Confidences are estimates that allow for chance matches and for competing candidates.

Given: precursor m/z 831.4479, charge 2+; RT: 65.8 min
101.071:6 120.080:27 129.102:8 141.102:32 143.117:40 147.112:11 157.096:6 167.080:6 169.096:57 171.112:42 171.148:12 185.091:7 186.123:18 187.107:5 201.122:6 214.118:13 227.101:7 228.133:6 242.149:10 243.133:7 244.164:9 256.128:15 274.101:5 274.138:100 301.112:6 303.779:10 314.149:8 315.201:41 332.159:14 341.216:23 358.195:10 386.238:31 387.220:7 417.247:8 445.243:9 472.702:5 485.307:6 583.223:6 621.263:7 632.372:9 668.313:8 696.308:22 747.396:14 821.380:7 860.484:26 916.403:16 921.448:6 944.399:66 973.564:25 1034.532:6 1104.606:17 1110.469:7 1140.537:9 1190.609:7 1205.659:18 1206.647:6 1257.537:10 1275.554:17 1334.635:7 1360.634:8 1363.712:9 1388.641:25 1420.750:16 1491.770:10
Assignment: AVAGGTTMIIDFVAPAK 0.99
PTMs: none | Molecular formula: C75H124N18O22S | Precursor mass error: -2.8 ppm | Share of listed intensity explained: 37% | Cleavages seen: 13 of 16 | Protein: dihydropyrimidinase (LOC116307765, A0A6P8JAU8) | Cleavage: one end was not made by the enzyme | Stretches of unproven order: A1-V2, G5-T6, P15-A16
Fragment ions:
| m/z | ion |
|---|---|
| 120.080 | immonium F |
| 129.102 | y1-H2O |
| 143.117 | a2 |
| 147.112 | y1 |
| 171.112 | b2 |
| 201.122 | y2-NH3 |
| 228.133 | VAG internal |
| 242.149 | b3 |
| 315.201 | y3 |
| 386.238 | y4 |
| 485.307 | y5 |
| 632.372 | y6 |
| 747.396 | y7 |
| 860.484 | y8 |
| 973.564 | y9 |
| 1104.606 | y10 |
| 1205.659 | y11 |
| 1363.712 | y13 |
| 1420.750 | y14 |
| 1491.770 | y15 |

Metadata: The material is from Actinia fragacea. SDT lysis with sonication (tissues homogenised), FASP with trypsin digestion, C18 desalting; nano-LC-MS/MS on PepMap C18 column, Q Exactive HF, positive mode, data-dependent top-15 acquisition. The proteins were cleaved with trypsin. Mass spectrometer Q Exactive HF, fragmentation HCD.